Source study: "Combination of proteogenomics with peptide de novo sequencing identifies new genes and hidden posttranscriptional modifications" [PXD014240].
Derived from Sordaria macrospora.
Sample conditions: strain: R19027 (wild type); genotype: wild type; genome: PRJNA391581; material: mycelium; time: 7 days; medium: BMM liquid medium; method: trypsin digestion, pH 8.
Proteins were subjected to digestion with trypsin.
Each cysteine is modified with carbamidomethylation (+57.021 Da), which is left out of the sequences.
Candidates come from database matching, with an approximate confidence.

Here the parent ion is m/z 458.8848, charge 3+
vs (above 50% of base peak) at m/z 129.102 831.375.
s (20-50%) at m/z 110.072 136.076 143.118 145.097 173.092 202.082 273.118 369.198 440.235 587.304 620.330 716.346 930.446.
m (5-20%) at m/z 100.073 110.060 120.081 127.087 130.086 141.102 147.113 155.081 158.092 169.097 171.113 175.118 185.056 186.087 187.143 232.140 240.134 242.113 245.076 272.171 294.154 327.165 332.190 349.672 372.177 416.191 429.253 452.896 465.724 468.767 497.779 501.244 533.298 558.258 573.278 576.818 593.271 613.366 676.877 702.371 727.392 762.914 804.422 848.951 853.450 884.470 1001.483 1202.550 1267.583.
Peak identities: y_1 +R (175.12) | y_2 +G (232.14) | y_3 +H (369.20) | y_4 +A (440.24) | y_5 +F (587.30) | y_5^2 (294.15) | y_6 +E (716.35) | y_7 +D (831.38) | y_7^2 (416.19) | y_8 +V (930.45) | y_8^2 (465.72) | y_9 +A (1001.48) | y_9^2 (501.24) | y_10^2 +N (558.26) | y_11 +S (1202.55) | b_2 +AT (173.09) | y_1-17 (158.09) | y_6-18^2 (349.67) | y_11-17^2 (593.27) | b_2-18 (155.08) | b_3-18 (242.11) | a_2 (145.10) | internal-AV-28 (143.12) | internal-AV (171.11) | internal-NA (186.09) | internal-SN (202.08) | internal-DE (245.08) | internal-SNA (273.12) | immonium H (110.07) | immonium F (120.08)
ID: ATSNAVDEFAHGR (prob. 99%)
PTMs: none; Intensity explained: 61%; Bond coverage: 11 of 12; Source protein: Fatty acid synthase subunit alpha (SMACR_00841, A0A8S8ZM27); Position in protein: 873-885; Order not shown by the fragments: A1-T2